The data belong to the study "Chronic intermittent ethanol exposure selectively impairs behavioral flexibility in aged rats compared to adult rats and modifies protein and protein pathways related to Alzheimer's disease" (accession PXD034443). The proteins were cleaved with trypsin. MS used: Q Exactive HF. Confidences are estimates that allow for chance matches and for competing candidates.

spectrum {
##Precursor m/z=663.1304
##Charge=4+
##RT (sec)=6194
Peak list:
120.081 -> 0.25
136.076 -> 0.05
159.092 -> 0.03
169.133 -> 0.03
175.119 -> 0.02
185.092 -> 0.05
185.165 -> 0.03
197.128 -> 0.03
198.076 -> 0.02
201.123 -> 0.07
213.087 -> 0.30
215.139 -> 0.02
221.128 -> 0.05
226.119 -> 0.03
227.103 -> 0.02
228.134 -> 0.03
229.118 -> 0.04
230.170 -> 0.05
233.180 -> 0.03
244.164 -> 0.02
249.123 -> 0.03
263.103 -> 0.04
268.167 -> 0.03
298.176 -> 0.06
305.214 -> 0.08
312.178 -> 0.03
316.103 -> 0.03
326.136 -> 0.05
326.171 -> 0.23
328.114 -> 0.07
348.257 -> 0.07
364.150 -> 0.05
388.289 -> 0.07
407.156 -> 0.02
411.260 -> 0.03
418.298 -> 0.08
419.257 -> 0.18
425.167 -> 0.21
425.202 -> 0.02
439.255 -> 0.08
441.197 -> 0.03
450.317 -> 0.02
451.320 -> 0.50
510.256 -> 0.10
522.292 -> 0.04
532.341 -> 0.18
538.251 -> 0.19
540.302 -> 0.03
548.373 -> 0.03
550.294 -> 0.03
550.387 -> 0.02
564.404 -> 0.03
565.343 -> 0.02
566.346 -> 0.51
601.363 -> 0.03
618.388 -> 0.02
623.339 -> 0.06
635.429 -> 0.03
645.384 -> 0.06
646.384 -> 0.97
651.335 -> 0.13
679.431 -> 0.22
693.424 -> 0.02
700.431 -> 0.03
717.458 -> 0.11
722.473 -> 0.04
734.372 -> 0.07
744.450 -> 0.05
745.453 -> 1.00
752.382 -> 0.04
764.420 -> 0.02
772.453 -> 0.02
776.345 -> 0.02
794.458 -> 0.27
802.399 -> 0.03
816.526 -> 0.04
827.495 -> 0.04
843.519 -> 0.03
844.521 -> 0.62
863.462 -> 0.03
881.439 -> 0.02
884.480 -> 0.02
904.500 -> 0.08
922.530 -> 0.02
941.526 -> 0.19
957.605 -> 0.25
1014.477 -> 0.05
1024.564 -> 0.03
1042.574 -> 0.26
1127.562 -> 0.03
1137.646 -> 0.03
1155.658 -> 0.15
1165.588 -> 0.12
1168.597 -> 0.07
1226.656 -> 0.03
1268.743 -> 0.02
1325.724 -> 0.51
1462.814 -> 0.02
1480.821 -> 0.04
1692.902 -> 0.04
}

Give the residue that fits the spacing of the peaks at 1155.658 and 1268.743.
The difference is 113.085, which corresponds to leucine or isoleucine (L/I), residue mass 113.084.

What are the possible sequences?
(tmtpro)-NLNVVIPDPDILTFDLDK(tmtpro)
Probability: 0.99

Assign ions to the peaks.
451.320 = y(1), 566.346 = y(2), 679.431 = y(3), 794.458 = y(4), 941.526 = y(5), 1042.574 = y(6), 1155.658 = y(7), 1268.743 = y(8), 1480.821 = y(10), 1692.902 = y(12), 419.257 = b(1), 532.341 = b(2), 646.384 = b(3), 745.453 = b(4), 844.521 = b(5), 957.605 = b(6), 1024.564 = y(6)-H2O, 1137.646 = y(7)-H2O, 1462.814 = y(10)-H2O, 827.495 = b(5)-NH3, 618.388 = a(3), 717.458 = a(4), 816.526 = a(5), 185.092 = internal PD-CO, 197.128 = internal LT-H2O, 201.123 = internal DI-CO, 213.087 = internal PD, 215.139 = internal LT, 221.128 = internal TF-CO, 228.134 = internal LN, 229.118 = internal DI, 249.123 = internal TF, 263.103 = internal FD, 326.171 = internal IPD, 328.114 = internal DPD, 364.150 = internal TFD, 425.167 = internal PDPD, 439.255 = internal PDIL, 441.197 = internal DPDI, 538.251 = internal PDPDI, 540.302 = internal PDILT, 651.335 = internal PDPDIL, 120.081 = imm F, 305.214 = tag ion

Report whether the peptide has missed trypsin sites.
None.

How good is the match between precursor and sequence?
From the calculated m/z, 663.1303, an error of +0.1 ppm follows.

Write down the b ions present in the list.
b1, b2, b3, b4, b5 and b6.